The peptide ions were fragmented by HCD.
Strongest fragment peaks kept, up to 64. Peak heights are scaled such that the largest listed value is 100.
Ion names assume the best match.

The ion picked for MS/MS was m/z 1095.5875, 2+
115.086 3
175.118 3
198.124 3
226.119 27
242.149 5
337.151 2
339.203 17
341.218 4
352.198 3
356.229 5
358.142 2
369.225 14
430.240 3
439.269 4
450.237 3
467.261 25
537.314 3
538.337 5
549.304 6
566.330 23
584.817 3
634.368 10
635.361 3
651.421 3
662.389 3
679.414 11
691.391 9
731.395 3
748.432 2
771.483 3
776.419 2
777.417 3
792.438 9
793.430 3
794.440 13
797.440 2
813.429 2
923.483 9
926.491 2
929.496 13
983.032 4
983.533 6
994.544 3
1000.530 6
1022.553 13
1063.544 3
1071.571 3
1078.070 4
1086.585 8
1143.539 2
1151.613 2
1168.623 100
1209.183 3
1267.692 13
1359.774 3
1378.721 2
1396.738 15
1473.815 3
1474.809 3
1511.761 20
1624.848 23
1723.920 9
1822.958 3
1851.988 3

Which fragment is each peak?
175.118 is y1; 369.225 is y3; 537.314 is y5; 634.368 is y6; 691.391 is y7; 792.438 is y8; 929.496 is y9; 1000.530 is y10; 1071.571 is y11; 1168.623 is y12; 584.817 is y12^2; 1267.692 is y13; 1396.738 is y14; 1511.761 is y15; 1624.848 is y16; 1723.920 is y17; 1851.988 is y18; 926.491 is y18^2; 983.032 is y19^2; 226.119 is b2; 339.203 is b3; 467.261 is b4; 566.330 is b5; 679.414 is b6; 794.440 is b7; 923.483 is b8; 1022.553 is b9; 352.198 is y3-NH3; 1378.721 is y14-H2O; 450.237 is b4-NH3; 549.304 is b5-NH3; 662.389 is b6-NH3; 777.417 is b7-NH3; 198.124 is a2; 439.269 is a4; 538.337 is a5; 651.421 is a6; 1086.585 is p-H2O^2; 242.149 is internal QL; 341.218 is internal LQV; 983.533 is y19^2 M+1

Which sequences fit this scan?
PQLQVLDEVPAAHTGPPAPPR [0.99]